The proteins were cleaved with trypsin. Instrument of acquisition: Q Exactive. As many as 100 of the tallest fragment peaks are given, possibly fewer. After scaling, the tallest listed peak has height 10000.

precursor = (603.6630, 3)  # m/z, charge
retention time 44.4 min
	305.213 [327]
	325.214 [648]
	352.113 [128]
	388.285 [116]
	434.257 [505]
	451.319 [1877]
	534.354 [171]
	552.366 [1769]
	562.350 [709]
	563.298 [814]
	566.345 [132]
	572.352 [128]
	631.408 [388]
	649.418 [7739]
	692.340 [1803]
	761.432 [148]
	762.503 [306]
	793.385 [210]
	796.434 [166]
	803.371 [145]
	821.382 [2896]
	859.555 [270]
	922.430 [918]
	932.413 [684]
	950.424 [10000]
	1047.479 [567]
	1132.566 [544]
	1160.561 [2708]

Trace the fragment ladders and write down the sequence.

The 3+ precursor at m/z 603.6630 corresponds to a neutral mass of 1807.967 Da.

y ladder as read from the C-terminus, with water plus a proton (19.018) as the base:
y1 451.319: +432.301 = K(+304.21)
y2 552.366: +101.047 = T
y3 649.418: +97.052 = P
y4 762.503: +113.085 = L/I
y5 859.555: +97.052 = P
From the final y ion to the full peptide (MH+): 949.42 = a stretch that the mass alone does not identify

Reading from the N-terminal end, the b series starts at a proton (1.007):
b1 434.257: +433.250 = E with the terminal +304.21
b2 563.298: +129.041 = E
b3 692.340: +129.042 = E
b4 821.382: +129.042 = E
b5 950.424: +129.042 = E
b6 1047.479: +97.055 = P
b7 1160.561: +113.082 = L/I
The last b ion falls 630.40 short of MH+ minus water, which corresponds to a stretch that the mass alone does not identify

The matched peptide is [+304.2071]-EEEEEPLPTK[+304.2071], calculated mass 1807.970 Da. Caveat: nothing in these steps tells L from I.

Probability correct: 99%
Labelled peaks: 305.213 cleaved tag, 325.214 y3++, 434.257 b1, 451.319 y1, 534.354 y2-H2O, 552.366 y2, 563.298 b2, 631.408 y3-H2O, 649.418 y3, 692.340 b3, 762.503 y4, 793.385 a4, 803.371 b4-H2O, 821.382 b4, 859.555 y5, 922.430 a5, 932.413 b5-H2O, 950.424 b5, 1047.479 b6, 1132.566 a7, 1160.561 b7